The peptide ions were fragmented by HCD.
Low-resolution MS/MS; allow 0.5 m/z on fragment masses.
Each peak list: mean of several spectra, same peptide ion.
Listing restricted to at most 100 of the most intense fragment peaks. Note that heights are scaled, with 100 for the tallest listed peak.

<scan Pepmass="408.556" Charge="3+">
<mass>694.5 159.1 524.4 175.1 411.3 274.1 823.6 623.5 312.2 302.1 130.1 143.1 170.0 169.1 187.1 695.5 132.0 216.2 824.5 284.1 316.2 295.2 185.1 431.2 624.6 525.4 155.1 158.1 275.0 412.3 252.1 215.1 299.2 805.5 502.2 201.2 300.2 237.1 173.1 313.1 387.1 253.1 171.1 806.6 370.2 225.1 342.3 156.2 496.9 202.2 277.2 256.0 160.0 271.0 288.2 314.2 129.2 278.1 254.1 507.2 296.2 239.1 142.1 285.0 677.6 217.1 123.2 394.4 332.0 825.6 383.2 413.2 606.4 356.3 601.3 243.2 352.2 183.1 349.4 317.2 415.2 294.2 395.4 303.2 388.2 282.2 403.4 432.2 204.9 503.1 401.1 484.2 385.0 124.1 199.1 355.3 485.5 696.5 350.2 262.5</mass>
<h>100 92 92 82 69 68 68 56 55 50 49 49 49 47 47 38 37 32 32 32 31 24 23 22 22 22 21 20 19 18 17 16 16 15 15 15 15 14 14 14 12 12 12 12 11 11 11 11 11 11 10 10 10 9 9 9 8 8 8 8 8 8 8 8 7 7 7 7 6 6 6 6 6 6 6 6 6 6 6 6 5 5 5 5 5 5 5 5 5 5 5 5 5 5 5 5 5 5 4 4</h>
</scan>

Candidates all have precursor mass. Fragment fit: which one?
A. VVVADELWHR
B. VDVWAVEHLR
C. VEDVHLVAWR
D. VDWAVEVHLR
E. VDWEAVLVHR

Choice E, VDWEAVLVHR. The b and y ions that match come to 6 for A, 6 for B, 4 for C, 9 for D and 12 for E.

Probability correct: 99%
Matched peaks: imm(W) at 159.1; y1 at 175.1; a2 at 187.1; b2 at 215.1; y2-H2O at 294.2; y2-NH3 at 295.2; y2 at 312.2; y3 at 411.3; y4 at 524.4; b5 at 601.3; y5 at 623.5; y5+i at 624.6; y6 at 694.5; y6+i at 695.5; y7-H2O at 805.5; y7 at 823.6; y7+i at 824.5